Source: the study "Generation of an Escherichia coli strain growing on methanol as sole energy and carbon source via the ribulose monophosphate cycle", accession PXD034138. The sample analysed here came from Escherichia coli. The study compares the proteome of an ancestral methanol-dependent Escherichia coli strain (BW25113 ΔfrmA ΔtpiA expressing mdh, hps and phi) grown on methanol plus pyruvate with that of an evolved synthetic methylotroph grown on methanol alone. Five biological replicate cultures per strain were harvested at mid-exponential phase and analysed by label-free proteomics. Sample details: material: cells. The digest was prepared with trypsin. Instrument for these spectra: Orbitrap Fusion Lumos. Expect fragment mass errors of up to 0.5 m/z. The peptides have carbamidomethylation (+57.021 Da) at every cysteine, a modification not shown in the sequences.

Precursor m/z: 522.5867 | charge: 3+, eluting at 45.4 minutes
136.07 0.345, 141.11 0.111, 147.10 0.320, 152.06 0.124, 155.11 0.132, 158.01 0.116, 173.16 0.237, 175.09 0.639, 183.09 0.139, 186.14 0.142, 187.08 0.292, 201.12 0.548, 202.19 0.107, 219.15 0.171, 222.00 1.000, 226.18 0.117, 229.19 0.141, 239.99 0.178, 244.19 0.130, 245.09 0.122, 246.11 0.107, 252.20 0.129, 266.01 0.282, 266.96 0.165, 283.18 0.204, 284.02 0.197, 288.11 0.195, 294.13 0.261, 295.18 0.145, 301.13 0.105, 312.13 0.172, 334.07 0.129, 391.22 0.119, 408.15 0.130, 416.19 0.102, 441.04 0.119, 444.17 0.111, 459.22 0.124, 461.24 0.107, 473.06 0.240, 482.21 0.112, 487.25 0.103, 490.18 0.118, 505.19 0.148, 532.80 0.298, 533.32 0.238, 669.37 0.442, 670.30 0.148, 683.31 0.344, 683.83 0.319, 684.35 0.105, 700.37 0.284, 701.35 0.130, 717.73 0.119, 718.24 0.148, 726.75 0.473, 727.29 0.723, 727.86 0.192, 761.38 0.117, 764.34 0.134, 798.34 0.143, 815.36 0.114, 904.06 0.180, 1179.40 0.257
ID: LSGEDSGRGTFFHR (prob. 99%)
PTMs: none | Calculated mass: 1564.7383 Da | Precursor error: +0.0 ppm | Cleavages seen: 9 of 13 | Order not fixed by the main ion series: G3-E4, S6-G7, G9-F11
Interpreted peaks: y13++ = 727.29; y1+ = 175.09; b2+ = 201.12; y12++ = 683.31; y9++ = 532.80; y2-H2O+ = 294.13; y10+ = 1179.40; a2+ = 173.16; y2+ = 312.13; b2-H2O+ = 183.09; y6+ = 764.34; y3+ = 459.22; y1-NH3+ = 158.01; y7++ = 461.24